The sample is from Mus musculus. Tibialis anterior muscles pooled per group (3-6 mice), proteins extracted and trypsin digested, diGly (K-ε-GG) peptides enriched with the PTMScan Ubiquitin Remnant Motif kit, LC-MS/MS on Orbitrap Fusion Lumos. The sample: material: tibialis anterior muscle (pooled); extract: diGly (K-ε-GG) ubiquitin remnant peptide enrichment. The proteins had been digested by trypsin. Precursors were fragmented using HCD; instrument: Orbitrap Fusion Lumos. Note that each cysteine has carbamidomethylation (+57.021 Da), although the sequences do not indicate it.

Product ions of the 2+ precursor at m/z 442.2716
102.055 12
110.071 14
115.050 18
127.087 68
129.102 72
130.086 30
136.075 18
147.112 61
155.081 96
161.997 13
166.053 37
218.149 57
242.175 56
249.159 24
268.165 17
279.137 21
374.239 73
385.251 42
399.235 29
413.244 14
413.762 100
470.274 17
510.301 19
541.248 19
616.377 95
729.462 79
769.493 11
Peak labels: 147.11 -> y1; 218.15 -> y2; 374.24 -> y4; 616.38 -> y5; 729.46 -> y6; 413.76 -> y7++; 155.08 -> b2; 268.17 -> b3; 510.30 -> b4; 129.10 -> y1-H2O; 130.09 -> y1-NH3; 127.09 -> a2; 399.24 -> internal-K(gg)GV; 470.27 -> internal-K(gg)GVA
Putative IDs: {"GPIK(gg)GVAK": 0.99}
Theoretical neutral mass: 882.5287 Da; Matched intensity: 73%; Backbone bonds with an ion: 6 of 7; Protein match: Titin (Ttn, A2ASS6); Protein's organism: Mus musculus; Neutral mass: 882.529 Da; Residues the ladder does not order: G5-V6